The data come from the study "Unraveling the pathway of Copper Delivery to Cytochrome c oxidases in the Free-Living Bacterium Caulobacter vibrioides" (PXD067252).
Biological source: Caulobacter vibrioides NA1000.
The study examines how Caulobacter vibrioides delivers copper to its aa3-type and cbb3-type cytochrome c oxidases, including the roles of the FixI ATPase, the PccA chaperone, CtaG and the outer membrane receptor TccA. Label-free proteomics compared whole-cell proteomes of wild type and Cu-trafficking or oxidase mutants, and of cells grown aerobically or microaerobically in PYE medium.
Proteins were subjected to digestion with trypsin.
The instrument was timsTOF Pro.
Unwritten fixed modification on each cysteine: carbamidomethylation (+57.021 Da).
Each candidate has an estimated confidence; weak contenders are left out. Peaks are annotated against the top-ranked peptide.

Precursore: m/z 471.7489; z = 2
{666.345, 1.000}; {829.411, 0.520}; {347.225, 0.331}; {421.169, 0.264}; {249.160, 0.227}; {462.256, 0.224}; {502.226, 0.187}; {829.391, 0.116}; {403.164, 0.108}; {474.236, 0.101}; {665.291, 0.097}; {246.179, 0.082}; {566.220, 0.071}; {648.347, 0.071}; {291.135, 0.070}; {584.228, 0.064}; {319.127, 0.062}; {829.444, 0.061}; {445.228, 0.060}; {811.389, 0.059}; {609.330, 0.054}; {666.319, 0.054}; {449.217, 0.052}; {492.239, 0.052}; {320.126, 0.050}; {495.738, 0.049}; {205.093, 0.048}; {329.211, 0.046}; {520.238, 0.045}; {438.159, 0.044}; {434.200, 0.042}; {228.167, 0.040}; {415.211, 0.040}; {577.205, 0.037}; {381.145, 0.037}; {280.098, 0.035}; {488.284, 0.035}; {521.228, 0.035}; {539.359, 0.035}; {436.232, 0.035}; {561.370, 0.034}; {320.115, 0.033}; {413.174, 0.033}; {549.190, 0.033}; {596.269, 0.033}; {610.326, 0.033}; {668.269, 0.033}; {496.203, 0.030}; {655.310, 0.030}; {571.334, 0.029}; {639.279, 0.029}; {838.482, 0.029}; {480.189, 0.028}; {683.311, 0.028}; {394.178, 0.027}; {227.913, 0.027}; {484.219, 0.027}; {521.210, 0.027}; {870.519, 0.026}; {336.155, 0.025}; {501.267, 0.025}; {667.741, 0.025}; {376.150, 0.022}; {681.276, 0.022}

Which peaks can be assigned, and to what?
y2 +VK at 246.179, y3 +T at 347.225, y4 +D at 462.256, y5 +F at 609.330, y6 +G at 666.345, y7 +Y at 829.411, y7++ at 415.211, b5 at 596.269, y4-NH3 at 445.228, y6-H2O at 648.347, y7-H2O at 811.389, a2 at 249.160, internal GFD at 320.126, internal GFDT at 421.169

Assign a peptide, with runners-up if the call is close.
LYGFDTVK - 0.99